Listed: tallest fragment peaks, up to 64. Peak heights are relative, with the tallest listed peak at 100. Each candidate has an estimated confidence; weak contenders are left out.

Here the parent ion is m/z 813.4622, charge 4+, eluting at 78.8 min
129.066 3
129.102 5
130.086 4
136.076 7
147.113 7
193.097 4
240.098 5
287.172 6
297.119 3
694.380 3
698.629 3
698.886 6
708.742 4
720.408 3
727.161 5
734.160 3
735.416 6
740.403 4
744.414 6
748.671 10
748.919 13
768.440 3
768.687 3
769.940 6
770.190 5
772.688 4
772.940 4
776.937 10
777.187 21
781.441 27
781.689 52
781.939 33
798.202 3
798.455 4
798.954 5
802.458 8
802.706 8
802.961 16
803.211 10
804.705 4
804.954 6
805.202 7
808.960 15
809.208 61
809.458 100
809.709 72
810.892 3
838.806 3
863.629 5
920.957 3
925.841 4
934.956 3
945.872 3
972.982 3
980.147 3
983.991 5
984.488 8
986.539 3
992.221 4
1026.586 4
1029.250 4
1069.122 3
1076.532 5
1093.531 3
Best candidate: YPRVTRQNVLLETAGLRRPATHFNLSLK
Reliability: weak
Observed mass: 3249.820 Da
Fragment ions: y1-18 (129.10), y1-17 (130.09), immonium Y (136.08), y1 (147.11), b18^3+ (708.74), y12^2+ (720.41), b12^2+ (735.42), y13-17^2+ (768.44), b13-18^2+ (776.94), b21^3+ (798.46), p-18^4+ (808.96), p-17^4+ (809.21), p-17^4+ M+1 (809.46), p-17^4+ M+2 (809.71), y19^2+ (1069.12)

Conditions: The sample is from Trichoplusia ni. Digestion was done with trypsin. MS2 spectra: HCD, acquired on Orbitrap Exploris 480.